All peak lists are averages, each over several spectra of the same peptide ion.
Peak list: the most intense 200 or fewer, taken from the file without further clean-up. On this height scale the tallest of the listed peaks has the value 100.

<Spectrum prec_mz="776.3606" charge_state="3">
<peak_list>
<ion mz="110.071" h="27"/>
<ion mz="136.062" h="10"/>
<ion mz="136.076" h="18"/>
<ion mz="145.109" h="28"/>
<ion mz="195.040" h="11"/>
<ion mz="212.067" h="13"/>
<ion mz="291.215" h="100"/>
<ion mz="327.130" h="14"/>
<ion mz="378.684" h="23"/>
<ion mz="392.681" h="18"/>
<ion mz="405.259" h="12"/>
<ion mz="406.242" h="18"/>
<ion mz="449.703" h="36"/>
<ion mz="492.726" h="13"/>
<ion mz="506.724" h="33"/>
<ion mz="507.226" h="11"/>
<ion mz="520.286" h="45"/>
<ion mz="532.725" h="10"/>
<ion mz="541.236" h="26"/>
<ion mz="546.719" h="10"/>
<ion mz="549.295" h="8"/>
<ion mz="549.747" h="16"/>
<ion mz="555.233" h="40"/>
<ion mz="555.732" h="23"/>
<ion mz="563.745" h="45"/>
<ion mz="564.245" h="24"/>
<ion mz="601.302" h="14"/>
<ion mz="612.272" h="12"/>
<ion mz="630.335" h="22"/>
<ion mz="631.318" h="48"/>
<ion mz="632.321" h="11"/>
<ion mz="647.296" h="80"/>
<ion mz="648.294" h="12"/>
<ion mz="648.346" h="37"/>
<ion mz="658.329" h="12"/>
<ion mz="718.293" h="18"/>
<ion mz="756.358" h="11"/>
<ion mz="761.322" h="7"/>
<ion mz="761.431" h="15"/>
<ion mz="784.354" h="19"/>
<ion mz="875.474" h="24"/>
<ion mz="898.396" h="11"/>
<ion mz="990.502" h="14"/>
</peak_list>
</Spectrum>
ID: (+144.10)-IC(+57.02)NDHNNNPNDNIQNDK(+144.10) - confident
PTMs: an iTRAQ 4-plex tag on the N-terminus, carbamidomethylation on C2 and an iTRAQ 4-plex tag on K17 | Molecular formula: C87[13C]6H147N31[15N]2O35S | Matched intensity: 82% | Residues whose order the peaks leave open: I1-D4
Assignments:
110.071: Imm-H
145.109: whole tag
291.215: y1
327.130: internal-PND
392.681: b5²⁺
406.242: y2
449.703: b6²⁺
506.724: b7²⁺
507.226: b7²⁺ isotope
520.286: y3
555.233: b8-NH3²⁺
555.732: b8-NH3²⁺ isotope
563.745: b8²⁺
564.245: b8²⁺ isotope
601.302: y9²⁺
612.272: b9²⁺
630.335: y4-H2O
631.318: y4-NH3
632.321: y4-NH3 isotope
647.296: b4
648.294: b4 isotope
648.346: y4
658.329: y10²⁺
718.293: b11-NH3²⁺
756.358: a5
761.431: y5
784.354: b5
875.474: y6
898.396: b6
990.502: y7

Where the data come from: Source species: Plasmodium falciparum. Precursor fragmentation: HCD.